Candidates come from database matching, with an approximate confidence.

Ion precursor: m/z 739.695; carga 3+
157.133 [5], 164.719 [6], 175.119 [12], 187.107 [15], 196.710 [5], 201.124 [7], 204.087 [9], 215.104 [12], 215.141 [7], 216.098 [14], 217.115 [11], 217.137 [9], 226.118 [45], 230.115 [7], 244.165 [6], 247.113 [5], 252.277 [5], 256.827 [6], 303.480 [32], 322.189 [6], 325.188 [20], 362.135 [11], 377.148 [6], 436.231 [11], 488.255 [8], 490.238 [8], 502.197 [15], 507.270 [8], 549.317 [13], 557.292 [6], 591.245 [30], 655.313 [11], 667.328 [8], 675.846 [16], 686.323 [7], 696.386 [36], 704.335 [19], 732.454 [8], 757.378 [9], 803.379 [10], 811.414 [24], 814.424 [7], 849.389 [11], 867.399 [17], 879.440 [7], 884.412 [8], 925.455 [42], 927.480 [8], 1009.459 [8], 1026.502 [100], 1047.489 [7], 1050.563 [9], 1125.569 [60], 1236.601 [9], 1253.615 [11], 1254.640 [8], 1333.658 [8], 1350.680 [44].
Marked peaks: [(175.119, "y1"), (187.107, "a2"), (201.124, "int. VT"), (215.104, "b2"), (216.098, "int. TN"), (226.118, "int. PQ"), (230.115, "int. SAA"), (247.113, "int. VM[+15.9949]"), (322.189, "y2"), (325.188, "int. PQV"), (362.135, "b3"), (377.148, "int. NDF"), (436.231, "y3"), (488.255, "int. YPQV"), (502.197, "b5-H2O"), (549.317, "y4"), (591.245, "b6"), (667.328, "y11-NH3++"), (675.846, "y11++"), (686.323, "b7-H2O"), (696.386, "y5"), (704.335, "b7"), (757.378, "y12++"), (811.414, "y6"), (849.389, "b8-H2O"), (867.399, "b8"), (925.455, "y7"), (1026.502, "y8"), (1125.569, "y9"), (1236.601, "y10-NH3"), (1253.615, "y10"), (1333.658, "y11-NH3"), (1350.680, "y11")]
Interpretation: DVM[+15.9949]SAALYPQVTNDFLNFR
P(correct): 0.99
Chemical formula: C99H149N25O31S | Theoretical neutral mass: 2216.0572 Da | Backbone bonds with an ion: 15 of 18 | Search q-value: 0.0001 | Order not fixed by the main ion series: D1-V2, S4-A6

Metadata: Organism of origin: Drosophila melanogaster. The study examines how synthetic foldamers that mimic double-stranded DNA affect the chromatin-bound proteome, with a focus on interference with the origin recognition complex. Drosophila cells were grown with 10 µM foldamer or without foldamer for 48 h, then separated into subcellular fractions for proteomic comparison. The sample: material: cultured cells; medium: Schneider's Drosophila medium; time: 48 h. The enzyme used for digestion was trypsin. Setup: Q Exactive HF, HCD.